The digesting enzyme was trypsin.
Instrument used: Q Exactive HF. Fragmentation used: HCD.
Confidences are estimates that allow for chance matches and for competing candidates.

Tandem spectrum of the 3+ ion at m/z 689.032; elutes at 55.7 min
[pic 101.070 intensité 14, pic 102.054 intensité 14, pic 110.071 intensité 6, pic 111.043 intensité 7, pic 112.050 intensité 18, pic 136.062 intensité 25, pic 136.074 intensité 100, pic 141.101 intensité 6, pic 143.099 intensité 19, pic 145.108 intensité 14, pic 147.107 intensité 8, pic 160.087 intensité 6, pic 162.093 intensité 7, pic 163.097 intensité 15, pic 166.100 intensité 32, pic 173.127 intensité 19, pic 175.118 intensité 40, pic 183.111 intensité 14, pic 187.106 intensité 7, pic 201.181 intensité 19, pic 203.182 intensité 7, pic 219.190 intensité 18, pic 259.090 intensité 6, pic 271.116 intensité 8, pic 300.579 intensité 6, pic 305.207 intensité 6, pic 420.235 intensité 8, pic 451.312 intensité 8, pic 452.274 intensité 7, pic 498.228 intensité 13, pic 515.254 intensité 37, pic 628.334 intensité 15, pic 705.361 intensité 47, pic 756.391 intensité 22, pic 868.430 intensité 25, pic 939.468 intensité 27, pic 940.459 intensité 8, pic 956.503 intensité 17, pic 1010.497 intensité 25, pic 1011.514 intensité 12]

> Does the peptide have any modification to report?
Yes, specifically an iTRAQ 8-plex tag on the N-terminus.

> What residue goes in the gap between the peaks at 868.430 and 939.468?
The match is alanine (A): gap 71.038, residue mass 71.037.

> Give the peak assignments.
[(101.070, "imm(Q)"), (102.054, "imm(E)"), (136.074, "imm(Y)"), (175.118, "y1"), (305.207, "intact tag"), (420.235, "b1"), (498.228, "y5-17"), (515.254, "y5"), (628.334, "y6"), (705.361, "b4"), (756.391, "y7"), (868.430, "b5"), (939.468, "b6"), (956.503, "y9"), (1010.497, "b7")]

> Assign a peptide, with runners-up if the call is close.
1. [iTRAQ8plex]-DGIDYAAVTVQLPGGER | 0.99

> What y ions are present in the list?
y1, y5, y6, y7 and y9.